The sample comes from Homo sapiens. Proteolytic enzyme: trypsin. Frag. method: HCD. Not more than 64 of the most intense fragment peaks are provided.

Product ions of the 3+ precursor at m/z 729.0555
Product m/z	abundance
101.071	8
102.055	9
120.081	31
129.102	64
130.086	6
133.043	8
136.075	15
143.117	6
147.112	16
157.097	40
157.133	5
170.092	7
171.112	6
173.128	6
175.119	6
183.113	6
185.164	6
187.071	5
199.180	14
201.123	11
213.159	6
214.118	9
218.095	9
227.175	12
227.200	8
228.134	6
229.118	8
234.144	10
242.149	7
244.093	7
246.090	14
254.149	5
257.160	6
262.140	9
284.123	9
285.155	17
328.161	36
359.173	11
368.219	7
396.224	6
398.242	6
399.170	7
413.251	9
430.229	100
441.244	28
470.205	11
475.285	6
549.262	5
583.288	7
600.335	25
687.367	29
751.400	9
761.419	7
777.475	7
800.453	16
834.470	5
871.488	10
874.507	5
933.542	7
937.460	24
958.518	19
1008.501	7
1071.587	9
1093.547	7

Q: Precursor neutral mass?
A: (m/z − 1.00728) × 3 = 2184.145 Da.

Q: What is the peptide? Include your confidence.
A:
  (+43.01)-IGNILDLC(+57.02)TALSALSGIPADK (0.99)

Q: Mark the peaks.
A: 430.229 is y4; 129.102 is a1; 157.097 is b1; 328.161 is b3; 687.367 is y7; 441.244 is b4; 600.335 is y6; 958.518 is y10; 285.155 is GNI internal; 800.453 is y8; 147.112 is y1; 199.180 is IL-CO internal; 227.175 is IL internal; 201.123 is LS internal; 871.488 is y9; 262.140 is y2; 413.251 is a4; 284.123 is PAD internal; 214.118 is b2; 133.043 is immonium C(cam); 229.118 is LD internal; 228.134 is NI internal; 171.112 is GI internal; 183.113 is LS-H2O internal; 398.242 is GNIL internal; 143.117 is GI-CO internal; 173.128 is LS-CO internal; 130.086 is y1-NH3; 187.071 is AD internal